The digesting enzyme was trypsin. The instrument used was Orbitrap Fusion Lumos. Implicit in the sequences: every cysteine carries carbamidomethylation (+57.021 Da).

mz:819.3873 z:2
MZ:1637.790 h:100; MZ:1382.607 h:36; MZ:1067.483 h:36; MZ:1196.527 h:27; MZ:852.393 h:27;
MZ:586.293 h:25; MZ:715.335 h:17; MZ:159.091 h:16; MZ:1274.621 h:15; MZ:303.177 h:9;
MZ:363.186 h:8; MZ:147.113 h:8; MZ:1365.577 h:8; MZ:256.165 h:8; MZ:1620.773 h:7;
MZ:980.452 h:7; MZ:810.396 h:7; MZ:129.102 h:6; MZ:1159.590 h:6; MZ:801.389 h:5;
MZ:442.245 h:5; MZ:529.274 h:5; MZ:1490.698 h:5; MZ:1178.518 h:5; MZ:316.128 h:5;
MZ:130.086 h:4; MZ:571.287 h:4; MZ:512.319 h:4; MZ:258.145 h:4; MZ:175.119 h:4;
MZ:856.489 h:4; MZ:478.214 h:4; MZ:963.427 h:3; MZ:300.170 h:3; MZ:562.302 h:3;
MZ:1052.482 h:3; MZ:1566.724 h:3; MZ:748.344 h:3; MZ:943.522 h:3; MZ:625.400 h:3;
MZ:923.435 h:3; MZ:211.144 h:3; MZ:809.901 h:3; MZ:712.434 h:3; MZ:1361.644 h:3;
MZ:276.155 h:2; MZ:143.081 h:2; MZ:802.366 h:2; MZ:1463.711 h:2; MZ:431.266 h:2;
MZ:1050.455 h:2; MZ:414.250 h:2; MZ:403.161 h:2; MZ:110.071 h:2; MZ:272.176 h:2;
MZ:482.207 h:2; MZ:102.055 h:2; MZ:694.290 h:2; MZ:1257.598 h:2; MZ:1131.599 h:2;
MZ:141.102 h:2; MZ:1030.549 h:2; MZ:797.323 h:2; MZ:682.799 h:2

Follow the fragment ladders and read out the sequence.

Neutral precursor mass: 1636.760 Da, from m/z 819.3873 at charge 2+.

Stepping through the y ions from the C-terminus, beginning from water plus a proton (19.018):
y1 175.119: +156.101 = R
y(n) 303.177: +128.058 = a gap, perhaps Q, or A + G
y(n) 529.274: +226.097 = a gap, perhaps E + P
y(n) 586.293: +57.019 = G
y(n) 715.335: +129.042 = E
y(n) 852.393: +137.058 = H
y(n) 980.452: +128.059 = Q
y(n) 1067.483: +87.031 = S
y(n) 1196.527: +129.044 = E
y(n) 1382.607: +186.080 = W
y(n) 1566.724: +184.117 = a gap, perhaps A + L/I
From the last y ion to the intact peptide (MH+): 71.04 = A

In the b series, reading runs from the N-terminus and begins at a proton (1.007):
b2 143.081: +142.074 = a gap consistent with A + A
b3 256.165: +113.084 = L/I
b4 442.245: +186.080 = W
b5 571.287: +129.042 = E
b(n) 923.435: +352.148 = a stretch of undetermined residues
b(n) 1052.482: +129.047 = E

From b 143.081, y 1566.724 and the neutral mass: 71.03 = A

These singly charged ions give only part of the sequence: AALWESQHEG<gap 226.097><gap 128.058>R. Leu and Ile weigh the same, so both are written L.

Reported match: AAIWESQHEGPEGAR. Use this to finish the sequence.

PE weighs 226.095, for the gap of 226.097.
GA weighs 128.059, for the gap of 128.058.
Calculated mass 1636.759 Da; observed 1636.760 Da.

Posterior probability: 99%
Peak labels: [(102.055, "imm(E)"), (110.071, "imm(H)"), (143.081, "b2"), (159.091, "imm(W)"), (175.119, "y1"), (256.165, "b3"), (272.176, "IW-28 internal"), (300.170, "IW internal"), (303.177, "y3"), (316.128, "WE internal"), (403.161, "WES internal"), (414.250, "a4"), (442.245, "b4"), (529.274, "y5"), (571.287, "b5"), (586.293, "y6"), (682.799, "y12-18(2+)"), (715.335, "y7"), (748.344, "y13(2+)"), (852.393, "y8"), (923.435, "b8"), (963.427, "y9-17"), (980.452, "y9"), (1050.455, "y10-17"), (1052.482, "b9"), (1067.483, "y10"), (1178.518, "y11-18"), (1196.527, "y11"), (1365.577, "y12-17"), (1382.607, "y12"), (1566.724, "y14")]
Likely interfering peptide: RILELSGSSSEDSEK, 2+, precursor 818.91. Ions: y1 147.113, y2 276.155, y3 363.186, y4 478.214, b4 512.319, b5 625.400, y6 694.290, b6 712.434, b8 856.489, b9 943.522, b10 1030.549, b11 1159.590, b12 1274.621, b13 1361.644, b14 1490.698